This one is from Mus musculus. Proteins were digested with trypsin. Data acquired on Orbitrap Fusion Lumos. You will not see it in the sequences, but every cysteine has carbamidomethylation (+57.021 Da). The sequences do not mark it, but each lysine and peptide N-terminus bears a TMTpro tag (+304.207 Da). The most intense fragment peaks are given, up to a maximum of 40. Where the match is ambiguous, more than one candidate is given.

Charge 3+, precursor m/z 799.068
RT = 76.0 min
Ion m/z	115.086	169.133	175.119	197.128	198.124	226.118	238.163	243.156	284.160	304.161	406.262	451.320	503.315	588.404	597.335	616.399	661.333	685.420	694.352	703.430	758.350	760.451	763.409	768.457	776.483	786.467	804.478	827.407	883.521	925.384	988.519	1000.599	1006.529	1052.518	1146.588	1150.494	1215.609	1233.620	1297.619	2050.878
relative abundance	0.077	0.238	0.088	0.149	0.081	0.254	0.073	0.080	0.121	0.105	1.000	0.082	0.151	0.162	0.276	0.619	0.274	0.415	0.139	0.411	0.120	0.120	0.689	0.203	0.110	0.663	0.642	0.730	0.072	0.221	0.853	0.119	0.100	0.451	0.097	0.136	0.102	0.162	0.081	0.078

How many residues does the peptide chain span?
19 amino acid residues.

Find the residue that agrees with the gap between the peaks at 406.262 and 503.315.
The gap comes to 97.053. The residue that fits is proline (P), residue mass 97.053.

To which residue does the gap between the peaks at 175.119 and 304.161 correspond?
The gap equals 129.042 and corresponds to glutamate (E), which has a residue mass of 129.043.

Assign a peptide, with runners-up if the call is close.
1. TPISTPVSGTPQPS(ph)PM(ox)IER, 99%

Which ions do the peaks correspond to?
{"b1": 406.26, "y7-H3PO4": 827.41, "b5-H2O": 786.47, "b5": 804.48, "b3": 616.40, "y9-H3PO4": 1052.52, "b4-H2O": 685.42, "b4": 703.43, "y5-CH4SO": 597.34, "y5": 661.33, "int. PQ": 226.12, "int. PV-CO": 169.13, "y7": 925.38, "a3": 588.40, "b2": 503.32, "int. PV": 197.13, "y9": 1150.49, "int. PVS": 284.16, "b7": 1000.60, "a5": 776.48, "y2": 304.16, "y1": 175.12, "y12-H3PO4": 1297.62, "int. PQ-CO": 198.12, "b6-H2O": 883.52}

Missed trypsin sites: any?
No.

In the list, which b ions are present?
b1, b2, b3, b4, b5 and b7.

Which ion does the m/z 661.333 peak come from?
The ion at m/z 661.333 is y5, corresponding to the last 5 residues (PMIER), charge 1+.